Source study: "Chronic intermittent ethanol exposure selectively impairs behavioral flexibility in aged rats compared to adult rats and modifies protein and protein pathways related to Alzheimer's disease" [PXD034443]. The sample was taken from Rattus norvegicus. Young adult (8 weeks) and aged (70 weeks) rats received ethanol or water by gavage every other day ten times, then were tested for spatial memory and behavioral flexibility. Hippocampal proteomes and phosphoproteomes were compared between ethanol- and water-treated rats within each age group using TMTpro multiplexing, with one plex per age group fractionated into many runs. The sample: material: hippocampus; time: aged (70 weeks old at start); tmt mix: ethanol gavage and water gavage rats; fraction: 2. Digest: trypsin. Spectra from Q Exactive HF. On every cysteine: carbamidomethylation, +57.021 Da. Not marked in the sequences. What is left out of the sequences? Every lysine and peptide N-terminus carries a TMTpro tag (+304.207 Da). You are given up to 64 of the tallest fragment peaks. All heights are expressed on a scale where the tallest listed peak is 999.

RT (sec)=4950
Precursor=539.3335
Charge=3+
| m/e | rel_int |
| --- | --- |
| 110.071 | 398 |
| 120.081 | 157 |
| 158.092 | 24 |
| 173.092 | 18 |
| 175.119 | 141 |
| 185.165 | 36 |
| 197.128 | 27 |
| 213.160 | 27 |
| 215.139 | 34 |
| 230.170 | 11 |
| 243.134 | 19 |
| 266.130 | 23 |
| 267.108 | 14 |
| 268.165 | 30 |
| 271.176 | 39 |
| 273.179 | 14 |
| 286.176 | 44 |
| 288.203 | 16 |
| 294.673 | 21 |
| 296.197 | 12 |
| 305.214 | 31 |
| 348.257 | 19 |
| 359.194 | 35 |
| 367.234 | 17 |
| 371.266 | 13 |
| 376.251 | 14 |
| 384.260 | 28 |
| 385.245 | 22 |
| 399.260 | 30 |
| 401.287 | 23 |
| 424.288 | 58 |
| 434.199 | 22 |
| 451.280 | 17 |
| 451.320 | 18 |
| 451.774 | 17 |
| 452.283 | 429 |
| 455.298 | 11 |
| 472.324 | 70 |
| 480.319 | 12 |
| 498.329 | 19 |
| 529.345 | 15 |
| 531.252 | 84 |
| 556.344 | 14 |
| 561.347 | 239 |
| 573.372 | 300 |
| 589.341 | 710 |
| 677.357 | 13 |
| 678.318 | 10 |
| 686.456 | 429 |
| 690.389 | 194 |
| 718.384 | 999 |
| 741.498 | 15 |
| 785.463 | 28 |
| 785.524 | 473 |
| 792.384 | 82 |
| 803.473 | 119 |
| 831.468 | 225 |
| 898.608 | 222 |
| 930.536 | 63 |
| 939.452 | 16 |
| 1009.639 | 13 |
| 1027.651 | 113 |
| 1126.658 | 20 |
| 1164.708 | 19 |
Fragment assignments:
m/z 175.12: y1
m/z 288.20: y2
m/z 401.29: y3
m/z 472.32: y4
m/z 573.37: y5
m/z 686.46: y6
m/z 785.52: y7
m/z 898.61: y8
m/z 1027.65: y9
m/z 1164.71: y10
m/z 452.28: b1
m/z 589.34: b2
m/z 718.38: b3
m/z 831.47: b4
m/z 930.54: b5
m/z 158.09: y1-NH3
m/z 271.18: y2-NH3
m/z 384.26: y3-NH3
m/z 455.30: y4-NH3
m/z 556.34: y5-NH3
m/z 1009.64: y9-H2O
m/z 1126.66: b7-H2O
m/z 424.29: a1
m/z 561.35: a2
m/z 690.39: a3
m/z 803.47: a4
m/z 173.09: internal-TA
m/z 185.17: internal-IV-CO
m/z 197.13: internal-IT-H2O
m/z 213.16: internal-IV
m/z 215.14: internal-IT
m/z 243.13: internal-EI
m/z 267.11: internal-HE
m/z 268.17: internal-ITA-H2O
m/z 286.18: internal-ITA
m/z 385.25: internal-VITA
m/z 399.26: internal-ITAL
m/z 110.07: immonium H
m/z 120.08: immonium F
m/z 305.21: whole tag
Proposed peptides:
* FHEIVITALLR | 0.99
Formula: C70[13C]7H127N17[15N]2O18
Mass error: +0.3 ppm
Backbone bonds with an ion: 10 of 10
From protein: Ran-binding protein 6 (Ranbp6, D4A634)
Protein's organism: Rattus norvegicus
Order taken from the database: none